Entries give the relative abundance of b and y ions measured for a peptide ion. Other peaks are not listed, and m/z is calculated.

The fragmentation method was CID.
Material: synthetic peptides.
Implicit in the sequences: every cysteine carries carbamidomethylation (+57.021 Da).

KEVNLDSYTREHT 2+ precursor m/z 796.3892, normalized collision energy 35
257.124	2	y2
258.145	2	b2
350.187	2	b6^2
357.213	5	b3
386.167	2	y3
471.256	2	b4
542.268	5	y4
561.265	2	y9^2
584.340	8	b5
603.809	1	b10^2
618.286	3	y10^2
643.316	10	y5
667.820	24	y11^2
699.367	37	b6
732.342	21	y12^2
736.860	100	b12^2
786.399	10	b7
806.379	7	y6

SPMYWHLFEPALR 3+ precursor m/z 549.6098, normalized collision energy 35
185.092	4	b2
228.650	6	y4^2
316.133	2	b3
359.240	2	y3
401.671	10	b6^2
423.248	3	y7^2
456.293	38	y4
458.213	8	b7^2
479.196	5	b4
491.777	15	y8^2
531.747	23	b8^2
585.336	51	y5
596.268	12	b9^2
666.348	34	y10^2
731.869	52	y11^2
732.404	100	y6
736.855	1	b12^2
780.395	7	y12^2
802.334	7	b6
845.488	10	y7
915.418	2	b7
982.547	2	y8
1191.529	1	b9

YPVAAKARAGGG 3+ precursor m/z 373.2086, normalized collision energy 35
261.119	3	y4
379.717	3	y9^2
429.253	31	b8^2
477.778	100	y11^2
488.258	3	y6

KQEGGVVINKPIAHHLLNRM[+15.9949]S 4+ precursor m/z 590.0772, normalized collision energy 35
257.161	1	b2
349.695	1	b7^2
386.203	1	b3
435.568	5	y11^3
443.732	30	y7^2
478.266	3	y12^3
491.284	2	b14^3
500.246	2	b5
512.261	3	y8^2
516.281	7	y13^3
523.229	8	y4
527.306	8	b10^2
547.780	5	y9^2
553.975	12	y14^3
574.665	100	b16^3
599.315	10	b6
612.360	5	b17^3
620.021	1	y16^3
636.313	22	y5
639.028	2	y17^3
650.374	2	b18^3
652.848	77	y11^2
658.035	4	y18^3
667.893	2	b13^2
698.383	18	b7
701.049	31	y19^3
702.408	5	b19^3
716.896	17	y12^2
736.423	37	b14^2
743.736	86	y20^3
749.397	19	y6
751.420	4	b20^3
773.917	26	y13^2
804.952	3	b15^2
811.467	11	b8
830.459	13	y14^2
879.993	8	y15^2
886.456	4	y7
925.510	7	b9
929.528	1	y16^2
986.549	4	y18^2
1053.605	1	b10

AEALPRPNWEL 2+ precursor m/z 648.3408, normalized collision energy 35
201.087	10	b2
261.145	3	y2
272.124	31	b3
385.208	29	b4
447.224	4	y3
456.240	4	y7^2
482.261	3	b5
512.782	8	y8^2
518.272	11	b9^2
548.301	10	y9^2
561.267	1	y4
582.793	100	b10^2
612.822	3	y10^2
638.362	10	b6
658.320	7	y5
814.421	2	y6
849.458	3	b8
911.473	92	y7
1024.557	6	y8
1035.537	13	b9
1095.595	7	y9
1164.580	2	b10

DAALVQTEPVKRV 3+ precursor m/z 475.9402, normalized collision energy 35
187.071	19	b2
258.108	26	b3
364.227	6	y6^2
371.193	21	b4
402.282	2	y3
478.780	2	y8^2
528.314	91	y9^2
576.817	1	b11^2
584.856	65	y10^2
598.404	5	y5
620.375	100	y11^2
655.893	1	y12^2
699.367	2	b7
727.446	1	y6

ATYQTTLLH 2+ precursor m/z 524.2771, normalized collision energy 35
156.077	3	y1
173.092	6	b2
269.161	5	y2
292.674	2	y5^2
336.155	2	b3
356.703	1	y6^2
382.245	14	y3
438.235	100	y7^2
464.214	13	b4
483.293	20	y4
488.759	10	y8^2
565.262	8	b5
584.340	45	y5
666.309	5	b6
712.399	28	y6
779.393	2	b7
875.462	33	y7
892.477	4	b8

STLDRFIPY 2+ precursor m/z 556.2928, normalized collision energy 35
279.134	79	y2
392.218	1	y3
465.756	7	b8^2
720.367	1	b6
833.452	100	b7

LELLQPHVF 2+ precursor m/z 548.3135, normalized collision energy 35
166.086	4	y1
243.134	39	b2
356.218	33	b3
370.708	1	y6^2
402.214	6	y3
416.240	1	b7^2
427.250	11	y7^2
465.774	19	b8^2
469.302	25	b4
491.771	2	y8^2
499.266	100	y4
597.361	43	b5
627.325	40	y5
694.413	1	b6
740.409	32	y6
831.472	2	b7
853.493	62	y7
930.541	8	b8
982.536	2	y8